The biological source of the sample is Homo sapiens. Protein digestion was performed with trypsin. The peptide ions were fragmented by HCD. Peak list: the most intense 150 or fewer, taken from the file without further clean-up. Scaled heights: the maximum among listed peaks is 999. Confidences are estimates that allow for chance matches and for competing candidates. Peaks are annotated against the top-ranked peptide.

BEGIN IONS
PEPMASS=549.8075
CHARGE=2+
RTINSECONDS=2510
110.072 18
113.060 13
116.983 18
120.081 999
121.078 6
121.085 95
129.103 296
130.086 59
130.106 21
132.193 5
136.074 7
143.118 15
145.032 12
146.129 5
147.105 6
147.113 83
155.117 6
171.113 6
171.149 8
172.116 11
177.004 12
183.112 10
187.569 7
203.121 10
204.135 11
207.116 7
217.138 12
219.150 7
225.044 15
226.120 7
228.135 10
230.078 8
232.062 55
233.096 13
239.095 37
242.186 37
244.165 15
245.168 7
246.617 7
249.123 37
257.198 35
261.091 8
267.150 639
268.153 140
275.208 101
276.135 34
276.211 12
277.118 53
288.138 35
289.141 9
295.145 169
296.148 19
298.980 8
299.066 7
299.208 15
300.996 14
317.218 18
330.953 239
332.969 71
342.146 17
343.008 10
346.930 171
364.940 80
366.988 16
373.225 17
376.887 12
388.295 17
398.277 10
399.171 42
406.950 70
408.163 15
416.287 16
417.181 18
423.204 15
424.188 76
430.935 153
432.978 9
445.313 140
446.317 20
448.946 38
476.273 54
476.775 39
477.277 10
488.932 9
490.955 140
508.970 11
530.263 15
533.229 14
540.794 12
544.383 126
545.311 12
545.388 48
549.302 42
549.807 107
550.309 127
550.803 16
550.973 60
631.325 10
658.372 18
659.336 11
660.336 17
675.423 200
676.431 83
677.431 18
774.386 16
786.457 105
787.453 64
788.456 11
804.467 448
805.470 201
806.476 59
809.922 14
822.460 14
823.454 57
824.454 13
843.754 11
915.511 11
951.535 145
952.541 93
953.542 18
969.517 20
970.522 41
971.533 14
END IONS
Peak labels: 120.081 [imm(F)]; 267.150 [a2]; 804.467 [y7]; 129.103 [y1-H2O]; 805.470 [y7+i]; 675.423 [y6]; 295.145 [b2]; 951.535 [y8]; 268.153 [a2+i]; 445.313 [y4]; 550.309 [prec²⁺+i]; 544.383 [y5]; 549.807 [prec²⁺]; 275.208 [y2]; 121.085 [imm(F)+i]; 952.541 [y8+i]; 147.113 [y1]; 676.431 [y6+i]; 424.188 [b3]; 806.476 [y7+2i]; 130.086 [y1-NH3]; 476.273 [y8²⁺]; 277.118 [int(FQ(deam))]; 545.388 [y5+i]; 476.775 [y8²⁺+i]; 242.186 [int(LK)]; 249.123 [int(FQ(deam)-CO)]; 257.198 [y2-H2O]; 288.138 [int(MVG)]; 130.106 [y1-H2O+i]; 446.317 [y4+i]; 296.148 [b2+i]; 417.181 [int(Q(deam)MVG)]; 677.431 [y6+2i]; 953.542 [y8+2i]; 388.295 [y3]; 143.118 [int(GL-CO)]; 408.163 [int(FQ(deam)M)]; 299.208 [int(GLK)]; 233.096 [int(Q(deam)M-CO)]; 276.211 [y2+i]; 477.277 [y8²⁺+2i]; 398.277 [int(VGLK)]; 289.141 [int(MVG)+i]; 261.091 [int(Q(deam)M)]; 171.113 [int(GL)]
Candidate: FFQ(deam)MVGLKK [0.99]
Elemental formula: C53H83N11O12S | Matched intensity: 69% | Bond coverage: 8 of 8